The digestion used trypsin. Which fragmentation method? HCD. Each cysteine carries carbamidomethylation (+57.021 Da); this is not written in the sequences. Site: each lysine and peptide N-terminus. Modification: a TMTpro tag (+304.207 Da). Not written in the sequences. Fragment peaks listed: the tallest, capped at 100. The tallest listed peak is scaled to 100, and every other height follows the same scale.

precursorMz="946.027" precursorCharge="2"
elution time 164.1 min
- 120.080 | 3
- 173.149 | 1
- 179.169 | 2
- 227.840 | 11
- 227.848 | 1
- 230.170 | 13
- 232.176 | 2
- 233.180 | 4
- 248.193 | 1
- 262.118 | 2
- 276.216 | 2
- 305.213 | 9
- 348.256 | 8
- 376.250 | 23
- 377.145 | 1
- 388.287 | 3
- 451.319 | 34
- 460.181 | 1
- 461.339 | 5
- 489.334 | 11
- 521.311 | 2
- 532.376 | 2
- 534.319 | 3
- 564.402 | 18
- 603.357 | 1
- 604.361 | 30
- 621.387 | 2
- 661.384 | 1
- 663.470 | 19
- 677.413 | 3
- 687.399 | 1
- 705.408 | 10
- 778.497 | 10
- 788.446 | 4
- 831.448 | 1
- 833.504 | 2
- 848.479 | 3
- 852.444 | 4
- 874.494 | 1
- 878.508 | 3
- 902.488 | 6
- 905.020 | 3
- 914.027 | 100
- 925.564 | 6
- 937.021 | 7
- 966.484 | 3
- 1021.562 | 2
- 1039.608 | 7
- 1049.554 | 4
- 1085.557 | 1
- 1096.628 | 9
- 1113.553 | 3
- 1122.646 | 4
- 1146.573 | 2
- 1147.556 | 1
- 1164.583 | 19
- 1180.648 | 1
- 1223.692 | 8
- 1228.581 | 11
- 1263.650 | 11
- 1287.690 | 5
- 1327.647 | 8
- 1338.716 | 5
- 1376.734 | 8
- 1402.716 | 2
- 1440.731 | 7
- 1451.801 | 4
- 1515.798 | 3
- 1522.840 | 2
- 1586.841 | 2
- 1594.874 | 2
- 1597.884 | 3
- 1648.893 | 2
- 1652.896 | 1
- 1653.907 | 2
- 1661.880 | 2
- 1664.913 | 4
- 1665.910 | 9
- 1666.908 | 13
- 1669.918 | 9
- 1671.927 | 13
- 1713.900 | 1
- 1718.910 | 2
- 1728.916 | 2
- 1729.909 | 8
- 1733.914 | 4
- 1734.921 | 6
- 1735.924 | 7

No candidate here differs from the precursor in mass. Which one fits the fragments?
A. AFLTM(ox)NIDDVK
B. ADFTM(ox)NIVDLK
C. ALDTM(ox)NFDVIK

Chosen: C (ALDTM(ox)NFDVIK). Matches among the b and y ions: 4 for A, 8 for B and 19 for C.

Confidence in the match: 99%
Fragment assignments:
| m/z | ion |
|---|---|
| 451.319 | y1 +K |
| 564.402 | y2 +I |
| 663.470 | y3 +V |
| 778.497 | y4 +D |
| 925.564 | y5 +F |
| 1039.608 | y6 +N |
| 1287.690 | y8 +TM(ox) |
| 1402.716 | y9 +D |
| 1515.798 | y10 +L |
| 376.250 | b1 +A |
| 489.334 | b2 +L |
| 604.361 | b3 +D |
| 705.408 | b4 +T |
| 852.444 | b5 +M(ox) |
| 966.484 | b6 +N |
| 1113.553 | b7 +F |
| 1228.581 | b8 +D |
| 1327.647 | b9 +V |
| 1440.731 | b10 +I |
| 1122.646 | y7-64 |
| 1223.692 | y8-64 |
| 1338.716 | y9-64 |
| 1451.801 | y10-64 |
| 687.399 | b4-18 |
| 788.446 | b5-64 |
| 902.488 | b6-64 |
| 1049.554 | b7-64 |
| 1164.583 | b8-64 |
| 1263.650 | b9-64 |
| 1376.734 | b10-64 |
| 348.256 | a1 |
| 461.339 | a2 |
| 677.413 | a4 |
| 1085.557 | a7 |
| 914.027 | precursor-64^2 |
| 937.021 | precursor-18^2 |
| 377.145 | internal NFD |
| 120.080 | imm(F) |
| 305.213 | whole tag |